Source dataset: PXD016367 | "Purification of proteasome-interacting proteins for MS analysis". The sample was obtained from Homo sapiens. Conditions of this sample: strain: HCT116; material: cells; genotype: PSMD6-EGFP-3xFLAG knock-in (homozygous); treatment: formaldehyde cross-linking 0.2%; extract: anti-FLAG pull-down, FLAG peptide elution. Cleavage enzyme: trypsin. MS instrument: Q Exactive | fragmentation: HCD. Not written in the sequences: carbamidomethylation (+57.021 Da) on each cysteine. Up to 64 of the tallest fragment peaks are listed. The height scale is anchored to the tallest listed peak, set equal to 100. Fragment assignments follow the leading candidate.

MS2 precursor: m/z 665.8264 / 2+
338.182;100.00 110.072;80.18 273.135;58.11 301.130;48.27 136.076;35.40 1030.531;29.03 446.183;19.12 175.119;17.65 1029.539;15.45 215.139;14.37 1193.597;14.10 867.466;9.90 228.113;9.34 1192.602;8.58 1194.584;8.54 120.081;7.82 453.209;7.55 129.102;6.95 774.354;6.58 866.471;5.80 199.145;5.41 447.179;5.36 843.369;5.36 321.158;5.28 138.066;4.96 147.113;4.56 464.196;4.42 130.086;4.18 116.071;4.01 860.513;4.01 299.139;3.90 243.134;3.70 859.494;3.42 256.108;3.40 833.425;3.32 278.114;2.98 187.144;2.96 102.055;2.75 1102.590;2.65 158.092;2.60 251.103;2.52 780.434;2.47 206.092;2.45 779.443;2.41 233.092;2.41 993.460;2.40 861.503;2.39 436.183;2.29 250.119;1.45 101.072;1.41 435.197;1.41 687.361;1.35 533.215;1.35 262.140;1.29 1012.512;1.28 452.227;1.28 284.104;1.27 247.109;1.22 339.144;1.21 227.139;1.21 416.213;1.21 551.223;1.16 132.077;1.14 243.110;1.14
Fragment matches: y1+ +R (175.12), y2+ +Y (338.18), y3+ +N[Deamidated] (453.21), y6+ +ITI (780.43), y7+ +S (867.47), y8+ +Y (1030.53), y9+ +Y (1193.60), b2+ +HY (301.13), b3+ +Y (464.20), b4+ +S (551.22), b8+ (993.46), y1-NH3+ (158.09), y2-NH3+ (321.16), y3-H2O+ (435.20), y3-NH3+ (436.18), y8-H2O+ (1012.51), b3-H2O+ (446.18), b4-H2O+ (533.22), a2+ (273.14), internal-IT-CO (187.14), internal-IT (215.14), internal-YS-H2O (233.09), internal-YS (251.10), imm(H) (110.07), imm(Y) (136.08)
Rank 1: HYYSITIN[Deamidated]YR - 0.99
Mods: deamidation on N8
Elemental formula: C62H87N15O18
Theoretical neutral mass: 1329.6354 Da
Precursor error: +2.2 ppm
Bonds covered: 7 of 9
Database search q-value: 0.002
Protein: 26S proteasome non-ATPase regulatory subunit 14 (PSMD14, O00487)
Residues: 199-208
Measured neutral mass: 1329.638 Da